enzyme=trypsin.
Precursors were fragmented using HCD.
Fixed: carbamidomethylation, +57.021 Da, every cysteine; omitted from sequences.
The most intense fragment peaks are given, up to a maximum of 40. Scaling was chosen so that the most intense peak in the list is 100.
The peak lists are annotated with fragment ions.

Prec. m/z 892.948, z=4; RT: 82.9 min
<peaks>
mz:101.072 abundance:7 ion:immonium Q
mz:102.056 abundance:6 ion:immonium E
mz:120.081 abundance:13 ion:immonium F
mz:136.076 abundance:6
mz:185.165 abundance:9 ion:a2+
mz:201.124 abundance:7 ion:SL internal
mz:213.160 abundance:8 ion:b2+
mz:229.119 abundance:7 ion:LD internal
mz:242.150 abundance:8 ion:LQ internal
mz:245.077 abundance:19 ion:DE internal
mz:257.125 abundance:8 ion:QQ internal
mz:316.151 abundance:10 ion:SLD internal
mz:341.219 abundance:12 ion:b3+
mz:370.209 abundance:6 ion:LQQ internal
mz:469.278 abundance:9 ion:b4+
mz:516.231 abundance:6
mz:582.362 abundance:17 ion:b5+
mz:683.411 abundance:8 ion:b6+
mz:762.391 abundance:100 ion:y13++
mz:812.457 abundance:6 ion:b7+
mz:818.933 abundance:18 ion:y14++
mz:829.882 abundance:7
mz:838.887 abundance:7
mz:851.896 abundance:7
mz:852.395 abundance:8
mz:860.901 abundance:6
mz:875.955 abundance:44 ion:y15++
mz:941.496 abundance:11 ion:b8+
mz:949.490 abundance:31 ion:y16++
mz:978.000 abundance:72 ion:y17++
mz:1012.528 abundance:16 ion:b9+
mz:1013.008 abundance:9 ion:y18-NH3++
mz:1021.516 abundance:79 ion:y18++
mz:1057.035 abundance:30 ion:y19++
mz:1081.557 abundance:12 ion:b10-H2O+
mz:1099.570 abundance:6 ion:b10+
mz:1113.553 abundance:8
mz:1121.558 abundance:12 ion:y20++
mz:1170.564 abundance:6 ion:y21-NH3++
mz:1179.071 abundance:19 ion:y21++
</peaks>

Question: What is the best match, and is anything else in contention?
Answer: VLQQLTEEASLDEASGFNIPAEQASRPWTQPR
Posterior probability: 99%

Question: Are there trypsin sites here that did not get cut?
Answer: Zero.